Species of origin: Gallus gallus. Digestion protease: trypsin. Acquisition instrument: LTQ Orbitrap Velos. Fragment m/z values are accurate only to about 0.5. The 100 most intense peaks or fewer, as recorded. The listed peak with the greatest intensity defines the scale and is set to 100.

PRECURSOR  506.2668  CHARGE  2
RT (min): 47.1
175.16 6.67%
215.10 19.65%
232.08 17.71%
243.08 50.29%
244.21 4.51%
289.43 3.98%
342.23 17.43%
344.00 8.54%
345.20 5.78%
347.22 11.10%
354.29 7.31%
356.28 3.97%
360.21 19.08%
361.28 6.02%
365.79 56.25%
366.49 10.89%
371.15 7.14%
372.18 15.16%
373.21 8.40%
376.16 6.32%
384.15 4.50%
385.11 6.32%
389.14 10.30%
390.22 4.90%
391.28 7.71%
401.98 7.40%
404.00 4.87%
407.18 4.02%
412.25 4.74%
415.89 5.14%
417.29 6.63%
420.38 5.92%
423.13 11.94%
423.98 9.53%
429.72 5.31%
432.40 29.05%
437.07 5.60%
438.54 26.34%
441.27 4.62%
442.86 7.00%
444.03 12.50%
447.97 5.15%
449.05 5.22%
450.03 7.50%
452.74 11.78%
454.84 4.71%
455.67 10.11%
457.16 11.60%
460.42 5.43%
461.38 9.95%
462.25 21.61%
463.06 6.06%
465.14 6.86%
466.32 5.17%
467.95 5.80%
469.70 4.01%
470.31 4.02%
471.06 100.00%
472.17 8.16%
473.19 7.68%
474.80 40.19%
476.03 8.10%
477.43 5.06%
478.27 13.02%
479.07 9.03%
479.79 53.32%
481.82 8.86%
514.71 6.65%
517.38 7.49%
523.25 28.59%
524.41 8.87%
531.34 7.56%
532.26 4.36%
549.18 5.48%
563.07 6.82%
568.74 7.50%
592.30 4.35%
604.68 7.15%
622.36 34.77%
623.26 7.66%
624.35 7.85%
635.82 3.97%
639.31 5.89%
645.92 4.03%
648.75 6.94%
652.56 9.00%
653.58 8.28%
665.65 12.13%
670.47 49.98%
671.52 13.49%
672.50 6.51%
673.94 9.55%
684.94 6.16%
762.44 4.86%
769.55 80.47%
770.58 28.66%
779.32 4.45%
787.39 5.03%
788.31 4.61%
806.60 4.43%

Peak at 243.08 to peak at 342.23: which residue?
Observed difference: 99.15. Matching residue: valine (V). Residue mass: 99.07.

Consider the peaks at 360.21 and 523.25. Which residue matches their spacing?
The step is 163.04; tyrosine (Y) has residue mass 163.06 and matches it.

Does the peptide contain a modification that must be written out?
No, none to report.

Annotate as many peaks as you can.
175.16: y1 +R | 360.21: y3 +GQ | 523.25: y4 +Y | 670.47: y5 +F | 769.55: y6 +V | 243.08: b2 +IE | 342.23: b3 +V | 215.10: a2 | 361.28: y3 iso1 | 524.41: y4 iso1 | 671.52: y5 iso1 | 770.58: y6 iso1

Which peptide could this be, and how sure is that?
IEVFYGQR
Estimated confidence: fairly high